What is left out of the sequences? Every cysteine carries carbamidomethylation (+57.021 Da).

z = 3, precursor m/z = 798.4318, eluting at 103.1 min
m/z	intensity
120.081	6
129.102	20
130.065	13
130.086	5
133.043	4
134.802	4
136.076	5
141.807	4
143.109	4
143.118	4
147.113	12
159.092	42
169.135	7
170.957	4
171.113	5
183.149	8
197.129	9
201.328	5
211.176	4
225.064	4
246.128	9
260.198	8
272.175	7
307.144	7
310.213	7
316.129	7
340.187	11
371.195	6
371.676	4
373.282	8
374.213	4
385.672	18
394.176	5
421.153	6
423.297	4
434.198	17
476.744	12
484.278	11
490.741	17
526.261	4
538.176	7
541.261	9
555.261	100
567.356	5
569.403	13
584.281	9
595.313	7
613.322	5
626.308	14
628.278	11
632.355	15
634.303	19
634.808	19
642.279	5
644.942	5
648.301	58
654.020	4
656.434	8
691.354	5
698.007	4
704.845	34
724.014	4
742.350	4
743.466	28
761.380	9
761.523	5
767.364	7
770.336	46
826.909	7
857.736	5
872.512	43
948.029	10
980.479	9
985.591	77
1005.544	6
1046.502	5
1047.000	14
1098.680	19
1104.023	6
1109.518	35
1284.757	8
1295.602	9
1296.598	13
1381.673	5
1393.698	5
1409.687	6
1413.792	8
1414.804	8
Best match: TSCRHGAPIEWIIESSPVILK - 0.90
Elemental formula: C107H173N29O31S
Monoisotopic mass: 2392.2573 Da
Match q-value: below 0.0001
Source protein: Uncharacterized protein LOC113496989 (LOC113496989, A0A7E5VV68)
Position in protein: 123-143
Protein's organism: Trichoplusia ni
Precursor neutral mass: 2392.274 Da
Fragment matches:
- 147.113: y1 +K
- 260.198: y2 +L
- 373.282: y3 +I
- 569.403: y5 +PV
- 656.434: y6 +S
- 743.466: y7 +S
- 872.512: y8 +E
- 985.591: y9 +I
- 1098.680: y10 +I
- 1284.757: y11 +W
- 1413.792: y12 +E
- 642.279: b5
- 770.336: b7 +GA
- 385.672: b7 2+
- 434.198: b8 2+ +P
- 980.479: b9 +I
- 490.741: b9 2+
- 1109.518: b10 +E
- 555.261: b10 2+
- 1295.602: b11 +W
- 648.301: b11 2+
- 704.845: b12 2+ +I
- 761.380: b13 2+ +I
- 129.102: y1-H2O
- 130.086: y1-NH3
- 169.135: int PV-CO
- 197.129: int PV
- 310.213: int PVI
- 316.129: int EW
- 340.187: int PIE
- 371.195: int SSPV
- 423.297: int PVIL
- 133.043: Imm-C(cam)
- 159.092: Imm-W
- 1296.598: b11 13C
- 1414.804: y12 13C

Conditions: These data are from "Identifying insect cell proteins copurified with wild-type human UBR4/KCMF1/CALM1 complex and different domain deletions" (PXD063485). Derived from Trichoplusia ni. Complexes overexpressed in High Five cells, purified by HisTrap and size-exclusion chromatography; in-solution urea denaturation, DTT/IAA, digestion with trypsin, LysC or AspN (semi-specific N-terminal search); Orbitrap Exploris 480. Conditions of this sample: strain: High Five cells; material: purified recombinant human UBR4/KCMF1/CALM1 complex with copurified insect proteins; extract: HisTrap affinity and size-exclusion purification. Proteolysis was carried out with trypsin. Fragmentation: HCD; instrument: Orbitrap Exploris 480.